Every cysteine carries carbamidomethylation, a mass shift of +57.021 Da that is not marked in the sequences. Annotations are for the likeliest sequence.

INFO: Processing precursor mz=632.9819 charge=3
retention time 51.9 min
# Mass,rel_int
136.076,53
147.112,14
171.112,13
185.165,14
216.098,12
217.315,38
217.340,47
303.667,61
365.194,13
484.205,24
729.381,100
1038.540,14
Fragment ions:
136.076: Imm-Y
147.112: y1
216.098: internal NT
365.194: y6^2
484.205: b9-NH3^2
729.381: y6
Peptide call: GANTYKDFSAIPEQEVK [weak]
Precursor neutral mass: 1895.924 Da

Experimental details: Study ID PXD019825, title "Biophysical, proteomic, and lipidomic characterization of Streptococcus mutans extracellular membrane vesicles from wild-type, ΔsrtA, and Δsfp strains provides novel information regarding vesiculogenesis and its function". Sample organism: Streptococcus mutans serotype C. Experimental condition: material: cytoplasmic membrane; medium: Terleckyj defined medium; genotype: wild type. The proteins underwent trypsin digestion. Source instrument: Q Exactive HF.